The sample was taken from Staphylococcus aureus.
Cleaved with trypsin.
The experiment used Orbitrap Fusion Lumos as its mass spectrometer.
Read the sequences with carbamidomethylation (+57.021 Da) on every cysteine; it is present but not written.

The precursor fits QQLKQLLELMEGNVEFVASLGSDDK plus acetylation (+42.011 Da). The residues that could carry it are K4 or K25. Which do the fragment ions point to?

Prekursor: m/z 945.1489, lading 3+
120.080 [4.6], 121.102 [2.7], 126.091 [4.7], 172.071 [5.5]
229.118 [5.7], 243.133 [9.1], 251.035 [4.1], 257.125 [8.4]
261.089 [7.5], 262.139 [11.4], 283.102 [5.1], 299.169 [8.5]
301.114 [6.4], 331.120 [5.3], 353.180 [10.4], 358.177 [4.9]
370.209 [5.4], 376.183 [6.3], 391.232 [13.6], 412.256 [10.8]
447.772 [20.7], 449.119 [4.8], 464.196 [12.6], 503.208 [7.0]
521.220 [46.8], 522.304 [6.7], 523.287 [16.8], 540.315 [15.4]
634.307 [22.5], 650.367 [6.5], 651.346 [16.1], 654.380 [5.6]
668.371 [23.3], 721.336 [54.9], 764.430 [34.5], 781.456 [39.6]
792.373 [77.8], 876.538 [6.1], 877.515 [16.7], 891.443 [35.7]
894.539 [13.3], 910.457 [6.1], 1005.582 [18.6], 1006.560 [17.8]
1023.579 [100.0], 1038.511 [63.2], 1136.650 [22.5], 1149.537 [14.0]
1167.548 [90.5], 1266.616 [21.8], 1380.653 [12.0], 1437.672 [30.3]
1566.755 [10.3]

Compatible with y8 at 792.373, b8 at 1023.579 and y11 at 1167.548: K4. Not compatible: K25. The modified site is K4, giving QQLK[+42.0106]QLLELMEGNVEFVASLGSDDK.

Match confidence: 90%
Fragment ions: imm. F = 120.080; imm. K(ac)-NH3 = 126.091; internal-GN = 172.071; internal-VE = 229.118; internal-LE = 243.133; b2 = 257.125; internal-ME = 261.089; y2 = 262.139; internal-EGN-H2O = 283.102; internal-K[+42.0106]Q = 299.169; internal-EGN = 301.114; b3-NH3 = 353.180; b3 = 370.209; b6++ = 391.232; internal-QLK[+42.0106] = 412.256; b7++ = 447.772; y4 = 464.196; y5-H2O = 503.208; y5 = 521.220; b4-H2O = 522.304; b4-NH3 = 523.287; b4 = 540.315; y6 = 634.307; b5-H2O = 650.367; b5-NH3 = 651.346; b5 = 668.371; y7 = 721.336; b6-NH3 = 764.430; b6 = 781.456; y8 = 792.373; b7-H2O = 876.538; b7-NH3 = 877.515; y9 = 891.443; b7 = 894.539; b8-H2O = 1005.582; b8-NH3 = 1006.560; b8 = 1023.579; y10 = 1038.511; b9 = 1136.650; y11-H2O = 1149.537; y11 = 1167.548; y12 = 1266.616; y13 = 1380.653; y14 = 1437.672